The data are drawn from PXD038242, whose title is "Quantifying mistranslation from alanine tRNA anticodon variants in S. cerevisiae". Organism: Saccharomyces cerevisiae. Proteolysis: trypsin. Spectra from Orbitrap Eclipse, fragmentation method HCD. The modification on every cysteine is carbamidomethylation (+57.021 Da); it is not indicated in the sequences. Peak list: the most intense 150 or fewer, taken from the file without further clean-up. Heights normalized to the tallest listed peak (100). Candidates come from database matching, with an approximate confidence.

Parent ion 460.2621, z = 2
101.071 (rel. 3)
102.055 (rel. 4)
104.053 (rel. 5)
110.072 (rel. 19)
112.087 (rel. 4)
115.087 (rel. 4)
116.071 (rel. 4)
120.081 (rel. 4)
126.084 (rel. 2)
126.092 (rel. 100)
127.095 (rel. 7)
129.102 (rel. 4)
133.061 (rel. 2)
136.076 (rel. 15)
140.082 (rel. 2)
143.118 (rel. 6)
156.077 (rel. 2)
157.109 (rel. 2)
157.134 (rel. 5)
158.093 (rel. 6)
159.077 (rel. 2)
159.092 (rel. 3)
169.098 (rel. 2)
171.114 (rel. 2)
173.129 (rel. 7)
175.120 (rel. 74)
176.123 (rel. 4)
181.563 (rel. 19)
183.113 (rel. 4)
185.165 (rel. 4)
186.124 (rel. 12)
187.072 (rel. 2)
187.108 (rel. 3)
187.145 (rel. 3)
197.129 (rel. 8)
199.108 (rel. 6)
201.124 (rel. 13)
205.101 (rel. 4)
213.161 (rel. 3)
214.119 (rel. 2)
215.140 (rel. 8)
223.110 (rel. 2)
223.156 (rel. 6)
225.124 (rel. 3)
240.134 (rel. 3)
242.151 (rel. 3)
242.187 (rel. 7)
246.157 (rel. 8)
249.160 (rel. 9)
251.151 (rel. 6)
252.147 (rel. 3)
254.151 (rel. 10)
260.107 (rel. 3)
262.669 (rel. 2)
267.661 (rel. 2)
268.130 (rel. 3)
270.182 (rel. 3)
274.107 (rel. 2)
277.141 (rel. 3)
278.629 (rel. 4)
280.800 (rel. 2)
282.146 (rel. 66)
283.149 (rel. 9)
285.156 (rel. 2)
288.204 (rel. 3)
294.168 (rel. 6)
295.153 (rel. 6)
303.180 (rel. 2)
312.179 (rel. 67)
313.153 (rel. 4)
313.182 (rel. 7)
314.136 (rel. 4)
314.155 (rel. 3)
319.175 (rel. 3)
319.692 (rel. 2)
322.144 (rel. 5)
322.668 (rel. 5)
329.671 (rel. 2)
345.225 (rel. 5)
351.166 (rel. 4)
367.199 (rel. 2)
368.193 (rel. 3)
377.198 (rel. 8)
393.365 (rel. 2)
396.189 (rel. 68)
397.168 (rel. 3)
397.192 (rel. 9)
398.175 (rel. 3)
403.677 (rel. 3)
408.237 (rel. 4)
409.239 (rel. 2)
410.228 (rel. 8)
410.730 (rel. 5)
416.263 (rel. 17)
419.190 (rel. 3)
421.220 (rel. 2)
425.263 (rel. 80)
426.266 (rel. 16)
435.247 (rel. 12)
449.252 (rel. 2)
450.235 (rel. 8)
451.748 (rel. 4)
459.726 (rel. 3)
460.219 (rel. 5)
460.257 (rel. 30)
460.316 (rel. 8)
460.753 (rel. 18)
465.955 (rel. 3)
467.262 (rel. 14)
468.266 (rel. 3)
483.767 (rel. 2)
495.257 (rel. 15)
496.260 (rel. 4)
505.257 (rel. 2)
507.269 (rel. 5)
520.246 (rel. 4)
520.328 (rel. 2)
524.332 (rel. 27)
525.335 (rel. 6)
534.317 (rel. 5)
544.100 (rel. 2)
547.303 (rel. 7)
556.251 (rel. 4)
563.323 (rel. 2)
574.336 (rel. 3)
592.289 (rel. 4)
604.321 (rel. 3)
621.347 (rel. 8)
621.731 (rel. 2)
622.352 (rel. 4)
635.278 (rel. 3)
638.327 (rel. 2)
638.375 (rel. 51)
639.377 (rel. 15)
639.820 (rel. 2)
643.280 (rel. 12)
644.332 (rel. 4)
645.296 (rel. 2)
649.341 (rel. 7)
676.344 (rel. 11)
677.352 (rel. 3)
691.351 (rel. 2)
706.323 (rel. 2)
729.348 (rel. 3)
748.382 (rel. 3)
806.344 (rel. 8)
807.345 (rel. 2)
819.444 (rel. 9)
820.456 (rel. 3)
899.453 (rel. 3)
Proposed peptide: (-17.03)-QK(+42.01)NVIHR 0.99
Chemical formula: C40H66N14O11 | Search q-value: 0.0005 | Measured neutral mass: 918.510 Da
Explained peaks: 126.092 K(ac)-NH3 immonium; 425.263 y3; 175.120 y1; 396.189 b3; 312.179 y2; 282.146 b2; 638.375 y5; 524.332 y4; 110.072 H immonium; 426.266 y3 13C; 495.257 b4; 639.377 y5 13C; 467.262 a4; 186.124 int(NV-CO); 254.151 a2; 397.192 b3 13C; 283.149 b2 13C; 621.347 y5-NH3; 313.182 y2 13C; 127.095 K(ac)-NH3 immonium 13C; 525.335 y4 13C; 294.168 y2-H2O; 295.153 y2-NH3; 251.151 int(IH); 223.156 int(IH-CO); 143.118 K(ac) immonium; 158.093 y1-NH3; 112.087 R-NH3 immonium; 451.748 prec-NH3(2+); 185.165 int(VI-CO); 176.123 y1 13C; 496.260 b4 13C; 408.237 y3-NH3; 622.352 y5-NH3 13C; 101.071 Q immonium; 368.193 a3; 468.266 a4 13C; 213.161 int(VI); 157.109 y1-H2O; 285.156 int(K(+42.01)N); 319.692 y5(2+); 409.239 y3-NH3 13C; 214.119 int(NV); 262.669 y4(2+)